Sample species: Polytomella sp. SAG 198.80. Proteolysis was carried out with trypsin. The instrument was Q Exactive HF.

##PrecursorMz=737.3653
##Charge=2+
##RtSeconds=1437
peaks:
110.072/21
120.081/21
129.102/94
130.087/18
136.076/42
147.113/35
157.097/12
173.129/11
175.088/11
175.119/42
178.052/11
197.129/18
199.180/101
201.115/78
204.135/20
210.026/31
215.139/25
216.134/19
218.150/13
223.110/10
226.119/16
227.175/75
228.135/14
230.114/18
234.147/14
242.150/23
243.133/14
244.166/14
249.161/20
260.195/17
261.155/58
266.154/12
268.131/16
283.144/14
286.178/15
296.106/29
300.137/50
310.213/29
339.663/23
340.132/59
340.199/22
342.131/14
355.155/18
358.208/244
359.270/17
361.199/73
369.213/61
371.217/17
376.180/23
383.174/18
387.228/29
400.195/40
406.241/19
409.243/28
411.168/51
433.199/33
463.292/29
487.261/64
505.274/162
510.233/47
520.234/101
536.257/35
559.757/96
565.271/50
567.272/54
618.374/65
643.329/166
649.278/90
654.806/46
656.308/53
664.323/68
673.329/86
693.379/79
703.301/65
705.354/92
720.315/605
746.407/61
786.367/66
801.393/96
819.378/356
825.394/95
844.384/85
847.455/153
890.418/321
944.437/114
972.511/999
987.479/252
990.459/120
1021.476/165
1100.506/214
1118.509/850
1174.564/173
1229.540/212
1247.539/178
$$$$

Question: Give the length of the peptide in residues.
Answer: A total of 15 residues.

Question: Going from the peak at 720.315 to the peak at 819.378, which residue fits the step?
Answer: The residue matching the gap of 99.063 is valine (V), residue mass 99.068.

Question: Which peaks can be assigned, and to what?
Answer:
mz,ion
147.11,y1
204.14,y2
261.16,y3
376.18,y4
433.20,y5
520.23,y6
649.28,y7
720.32,y8
819.38,y9
890.42,y10
1021.48,y11
1118.51,y12
559.76,y12++
1247.54,y13
227.18,b2
129.10,y1-H2O
130.09,y1-NH3
703.30,y8-NH3
1100.51,y12-H2O
1229.54,y13-H2O
199.18,a2
215.14,int. IE-CO
242.15,int. AVA
243.13,int. IE
300.14,int. PMA

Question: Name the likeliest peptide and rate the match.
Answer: IIEPMAVAESGN[+0.9840]GGK (prob. 98%)

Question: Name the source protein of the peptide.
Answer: Uncharacterized protein (PPAR00522_LOCUS1545, A0A7S0UQ57, Polytomella parva), residues 470 to 484; the same sequence is also encoded elsewhere (other genes: 1).

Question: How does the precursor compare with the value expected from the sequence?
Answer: -1.4 ppm, based on a calculated m/z of 737.3663.

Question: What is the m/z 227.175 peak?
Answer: The identity of the m/z 227.175 peak is b2: the first 2 residues (II), charge 1+.

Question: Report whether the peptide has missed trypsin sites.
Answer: Zero.